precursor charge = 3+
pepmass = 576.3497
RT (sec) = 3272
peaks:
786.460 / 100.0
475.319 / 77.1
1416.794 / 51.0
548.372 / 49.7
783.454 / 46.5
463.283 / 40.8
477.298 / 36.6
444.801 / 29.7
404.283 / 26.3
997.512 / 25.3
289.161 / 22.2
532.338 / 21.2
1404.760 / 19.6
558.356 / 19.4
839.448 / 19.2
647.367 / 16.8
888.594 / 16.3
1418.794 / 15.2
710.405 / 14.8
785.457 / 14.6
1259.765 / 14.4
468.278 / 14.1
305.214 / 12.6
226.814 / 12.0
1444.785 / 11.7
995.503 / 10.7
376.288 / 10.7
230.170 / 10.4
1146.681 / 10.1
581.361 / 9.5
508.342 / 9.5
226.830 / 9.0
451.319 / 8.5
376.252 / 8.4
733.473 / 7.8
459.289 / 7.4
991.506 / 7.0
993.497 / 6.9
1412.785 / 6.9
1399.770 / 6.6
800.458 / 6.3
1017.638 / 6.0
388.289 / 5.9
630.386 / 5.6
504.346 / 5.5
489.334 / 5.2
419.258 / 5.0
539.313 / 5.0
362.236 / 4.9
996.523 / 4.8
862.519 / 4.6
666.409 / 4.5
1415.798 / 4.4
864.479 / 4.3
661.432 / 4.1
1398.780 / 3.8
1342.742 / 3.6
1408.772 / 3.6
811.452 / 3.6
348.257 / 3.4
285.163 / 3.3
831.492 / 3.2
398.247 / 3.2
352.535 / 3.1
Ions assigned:
* 888.594 = y5
* 444.801 = y5 2+
* 1017.638 = y6 +E
* 1146.681 = y7 +E
* 1259.765 = y8 +I
* 630.386 = y8 2+
* 468.278 = b1 +(+304.21)-Y
* 581.361 = b2 +I
* 710.405 = b3 +E
* 839.448 = b4 +E
* 661.432 = y3-NH3
* 811.452 = a4
* 305.214 = whole tag
Leading candidate: (+304.21)-YIEEPIK(+304.21)AR
Reliability: highly likely
Modifications: a TMTpro tag on the N-terminus and a TMTpro tag on K7
Chemical formula: C67[13C]14H133N15[15N]4O21
Monoisotopic mass: 1726.0275 Da
Order not shown by the fragments: P5-R9

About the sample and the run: Digestion was done with trypsin. Instrument used: Orbitrap Fusion Lumos.